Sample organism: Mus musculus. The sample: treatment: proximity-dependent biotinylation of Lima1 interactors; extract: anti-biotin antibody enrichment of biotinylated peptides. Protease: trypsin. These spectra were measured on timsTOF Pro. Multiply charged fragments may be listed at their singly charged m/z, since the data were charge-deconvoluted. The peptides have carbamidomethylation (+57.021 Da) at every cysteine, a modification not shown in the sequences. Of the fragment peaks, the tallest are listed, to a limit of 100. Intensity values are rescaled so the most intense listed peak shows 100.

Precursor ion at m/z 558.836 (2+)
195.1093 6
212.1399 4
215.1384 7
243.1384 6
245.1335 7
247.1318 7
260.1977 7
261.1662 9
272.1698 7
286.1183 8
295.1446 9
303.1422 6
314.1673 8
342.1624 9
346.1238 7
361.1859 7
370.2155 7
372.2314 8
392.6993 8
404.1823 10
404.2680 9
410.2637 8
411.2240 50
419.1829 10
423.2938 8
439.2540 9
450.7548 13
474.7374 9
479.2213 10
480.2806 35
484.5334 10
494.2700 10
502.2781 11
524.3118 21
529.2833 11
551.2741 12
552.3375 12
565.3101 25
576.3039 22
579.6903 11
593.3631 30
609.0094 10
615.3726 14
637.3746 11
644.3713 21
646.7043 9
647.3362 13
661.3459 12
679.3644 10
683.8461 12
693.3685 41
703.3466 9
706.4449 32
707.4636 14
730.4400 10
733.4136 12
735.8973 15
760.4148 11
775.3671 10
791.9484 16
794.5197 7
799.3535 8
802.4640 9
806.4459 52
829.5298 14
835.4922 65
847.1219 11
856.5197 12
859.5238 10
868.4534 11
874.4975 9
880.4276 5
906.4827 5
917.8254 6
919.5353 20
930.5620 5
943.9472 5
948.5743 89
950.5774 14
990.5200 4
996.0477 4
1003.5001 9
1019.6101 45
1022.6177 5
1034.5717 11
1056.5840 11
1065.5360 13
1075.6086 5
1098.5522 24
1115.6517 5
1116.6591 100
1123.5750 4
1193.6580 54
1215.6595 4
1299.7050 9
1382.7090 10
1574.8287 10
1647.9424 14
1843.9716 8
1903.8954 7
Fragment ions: 260.1977 = y2 +LK; 480.2806 = y4 +GY; 593.3631 = y5 +L; 706.4449 = y6 +L; 835.4922 = y7 +E; 948.5743 = y8 +L; 1019.6101 = y9 +A; 411.2240 = b4; 524.3118 = b5 +L; 930.5620 = y8-H2O; 1116.6591 = precursor
Candidates:
1) PALELLGYLK [99%]
PTMs: none
Formula: C54H89N11O14
Monoisotopic mass: 1115.6590 Da
Intensity explained: 32%
Bonds covered: 7 of 9
Protein match: Small ribosomal subunit protein mS29 (Dap3, Q9ER88)
Location: 97-106